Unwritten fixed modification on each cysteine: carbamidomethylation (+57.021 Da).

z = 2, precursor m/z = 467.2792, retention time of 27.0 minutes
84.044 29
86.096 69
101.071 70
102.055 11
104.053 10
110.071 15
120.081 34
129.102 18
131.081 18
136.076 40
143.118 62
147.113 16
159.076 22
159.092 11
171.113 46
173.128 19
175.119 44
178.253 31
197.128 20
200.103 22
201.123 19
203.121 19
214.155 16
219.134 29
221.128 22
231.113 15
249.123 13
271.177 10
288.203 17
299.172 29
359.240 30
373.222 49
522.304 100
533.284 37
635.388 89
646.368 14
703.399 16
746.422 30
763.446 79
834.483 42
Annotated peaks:
175.12  y1
288.20  y2
359.24  y3
522.30  y4
635.39  y5
763.45  y6
834.48  y7
171.11  b2
299.17  b3
746.42  y6-NH3
143.12  a2
271.18  a3
200.10  internal-AQ
84.04  Imm-Q-NH3
86.10  Imm-L/I
101.07  Imm-Q
136.08  Imm-Y
Best hit: VAQIYAIR
How sure: high
Modifications: none; Mass error: -0.5 ppm; Matched intensity: 63%; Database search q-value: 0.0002; Protein: Small ribosomal subunit protein uS9 (RPS16, P62249); Organism: Homo sapiens; Neutral mass: 932.544 Da; Specificity: one end was not made by the enzyme

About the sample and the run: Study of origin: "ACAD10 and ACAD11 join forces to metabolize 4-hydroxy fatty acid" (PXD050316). The sample was sourced from Homo sapiens. Sample conditions: material: cell lysate affinity pull-down; extract: anti-HA pull-down. Digestion protease: trypsin. Fragmentation by HCD; spectra measured on Orbitrap Fusion Lumos.